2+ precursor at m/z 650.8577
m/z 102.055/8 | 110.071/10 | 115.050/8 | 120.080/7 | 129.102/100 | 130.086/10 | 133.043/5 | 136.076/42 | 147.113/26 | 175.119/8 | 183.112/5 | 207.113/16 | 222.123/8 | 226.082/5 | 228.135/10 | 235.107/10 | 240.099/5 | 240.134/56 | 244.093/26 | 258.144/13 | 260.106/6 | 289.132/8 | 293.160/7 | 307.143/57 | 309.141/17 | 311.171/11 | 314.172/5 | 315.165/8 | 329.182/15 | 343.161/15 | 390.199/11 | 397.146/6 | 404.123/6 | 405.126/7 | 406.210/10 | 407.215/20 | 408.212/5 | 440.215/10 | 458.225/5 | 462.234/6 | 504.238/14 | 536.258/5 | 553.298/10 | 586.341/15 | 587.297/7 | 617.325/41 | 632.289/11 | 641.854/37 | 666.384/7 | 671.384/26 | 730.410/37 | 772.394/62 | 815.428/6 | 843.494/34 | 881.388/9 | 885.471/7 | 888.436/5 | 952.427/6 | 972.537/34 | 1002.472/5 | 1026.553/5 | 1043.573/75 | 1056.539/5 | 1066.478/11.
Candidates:
- EKAELILNGGEK | secure, 99%
Molecular formula: C56H97N15O20; Calculated monoisotopic mass: 1299.7034 Da; Precursor error: -2.0 ppm; Intensity explained: 59%; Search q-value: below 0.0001
Interpreted peaks:
147.113	y1
390.199	y4
504.238	y5
617.325	y6
730.410	y7
843.494	y8
972.537	y9
1043.573	y10
586.341	y11^2
258.144	b2
329.182	b3
458.225	b4
129.102	y1-18
130.086	y1-17
315.165	y3-18
1026.553	y10-17
240.134	b2-18
311.171	b3-18
440.215	b4-18
553.298	b5-18
666.384	b6-18
102.055	a1
641.854	parent-18^2
115.050	internal GG
226.082	internal GGE-18
228.135	internal LN
244.093	internal GGE
314.172	internal AEL

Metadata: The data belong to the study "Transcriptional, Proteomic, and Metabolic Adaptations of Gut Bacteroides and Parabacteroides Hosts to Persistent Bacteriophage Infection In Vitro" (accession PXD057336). Protease used: trypsin. Data were collected with HCD fragmentation on Orbitrap Exploris 480.